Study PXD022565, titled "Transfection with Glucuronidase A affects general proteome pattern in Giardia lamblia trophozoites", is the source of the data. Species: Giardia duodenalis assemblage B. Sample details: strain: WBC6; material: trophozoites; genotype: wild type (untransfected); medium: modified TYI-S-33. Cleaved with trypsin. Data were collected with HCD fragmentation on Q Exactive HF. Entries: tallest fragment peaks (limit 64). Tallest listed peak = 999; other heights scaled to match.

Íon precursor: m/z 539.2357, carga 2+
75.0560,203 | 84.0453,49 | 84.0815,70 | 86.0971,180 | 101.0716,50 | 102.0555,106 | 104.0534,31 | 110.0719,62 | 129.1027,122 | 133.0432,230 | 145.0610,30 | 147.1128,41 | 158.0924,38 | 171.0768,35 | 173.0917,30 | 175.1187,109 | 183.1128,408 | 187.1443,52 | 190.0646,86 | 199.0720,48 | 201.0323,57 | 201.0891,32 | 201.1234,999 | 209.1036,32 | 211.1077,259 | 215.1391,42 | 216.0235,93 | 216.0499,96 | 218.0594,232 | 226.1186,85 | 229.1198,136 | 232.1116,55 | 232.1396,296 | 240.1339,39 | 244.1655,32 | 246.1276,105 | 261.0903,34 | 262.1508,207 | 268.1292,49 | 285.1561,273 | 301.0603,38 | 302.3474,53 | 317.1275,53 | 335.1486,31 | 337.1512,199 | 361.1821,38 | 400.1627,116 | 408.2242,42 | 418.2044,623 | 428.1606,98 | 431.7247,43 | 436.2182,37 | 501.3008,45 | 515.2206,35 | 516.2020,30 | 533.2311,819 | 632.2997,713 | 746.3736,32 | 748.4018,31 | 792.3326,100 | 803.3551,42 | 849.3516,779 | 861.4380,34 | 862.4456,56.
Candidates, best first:
#1 EVGC(cam)VDGEGR (prob. 0.99)
Modifications: carbamidomethylation on C4
Intensity explained: 64%
Bond coverage: 8 of 9
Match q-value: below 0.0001
Observed mass: 1076.457 Da
Order not fixed by the main ion series: E1-V2
Identified fragments:
* 84.0453 = imm E-18
* 102.0555 = a1
* 133.0432 = imm C(cam)
* 158.0924 = y1-17
* 175.1187 = y1
* 190.0646 = int. GC(cam)-28
* 201.1234 = a2
* 211.1077 = b2-18
* 218.0594 = int. GC(cam)
* 229.1198 = b2
* 232.1396 = y2
* 268.1292 = b3-18
* 317.1275 = int. VGC(cam)
* 361.1821 = y3
* 418.2044 = y4
* 428.1606 = b4-18
* 515.2206 = y5-18
* 516.2020 = y5-17
* 533.2311 = y5
* 632.2997 = y6
* 792.3326 = y7
* 849.3516 = y8